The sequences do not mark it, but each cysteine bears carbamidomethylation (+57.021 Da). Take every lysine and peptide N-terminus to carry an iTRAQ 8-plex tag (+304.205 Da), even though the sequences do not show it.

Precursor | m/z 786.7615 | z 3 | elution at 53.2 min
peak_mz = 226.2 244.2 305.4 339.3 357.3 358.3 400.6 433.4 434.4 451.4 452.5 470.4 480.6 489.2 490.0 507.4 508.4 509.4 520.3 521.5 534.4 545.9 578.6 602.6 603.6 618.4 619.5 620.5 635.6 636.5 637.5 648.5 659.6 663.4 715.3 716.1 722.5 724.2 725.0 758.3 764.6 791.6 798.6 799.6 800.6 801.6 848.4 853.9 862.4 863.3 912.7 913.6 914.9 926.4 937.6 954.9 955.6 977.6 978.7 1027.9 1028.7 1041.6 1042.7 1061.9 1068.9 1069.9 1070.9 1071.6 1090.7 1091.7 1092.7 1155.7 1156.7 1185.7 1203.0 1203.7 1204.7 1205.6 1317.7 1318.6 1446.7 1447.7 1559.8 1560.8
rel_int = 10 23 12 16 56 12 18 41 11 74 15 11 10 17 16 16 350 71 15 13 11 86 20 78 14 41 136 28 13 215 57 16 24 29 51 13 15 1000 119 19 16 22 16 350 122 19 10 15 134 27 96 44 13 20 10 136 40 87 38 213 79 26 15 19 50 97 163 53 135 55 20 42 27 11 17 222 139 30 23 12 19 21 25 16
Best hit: QTEQADLINELYQGK (confidence 99%)
Precursor mass error: -2.6 ppm | Explained intensity: 72% | Cleavages seen: 11 of 14 | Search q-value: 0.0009 | Precursor neutral mass: 2357.263 Da
Peak annotations:
451.4 y(1)
452.5 y(1) iso1
508.4 y(2)
509.4 y(2) iso1
545.9 b(7)²⁺
602.6 b(8)²⁺
618.4 y(3)-H2O
619.5 y(3)-NH3
620.5 y(3)-NH3 iso1
636.5 y(3)
637.5 y(3) iso1
659.6 b(9)²⁺
663.4 b(3)
724.2 b(10)²⁺
791.6 b(4)
799.6 y(4)
800.6 y(4) iso1
862.4 b(12)²⁺ or b(5)
912.7 y(5)
913.6 y(5) iso1
954.9 b(14)²⁺ or y(14)-H2O²⁺
977.6 b(6)
978.7 b(6) iso1
1041.6 y(6)
1042.7 y(6) iso1
1090.7 b(7)
1091.7 b(7) iso1
1155.7 y(7)
1156.7 y(7) iso1
1203.7 b(8)
1204.7 b(8) iso1
1317.7 b(9)
1318.6 b(9) iso1
1559.8 b(11)
1560.8 b(11) iso1

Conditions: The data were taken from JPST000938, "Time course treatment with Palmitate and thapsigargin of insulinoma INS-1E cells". Organism(s): Rattus rattus. Sample conditions: material: INS-1E insulinoma cells; strain: INS-1E. Digestion of the proteins employed trypsin. Acquired on LTQ Orbitrap Velos with CID. Low-resolution MS/MS; allow 0.5 m/z on fragment masses.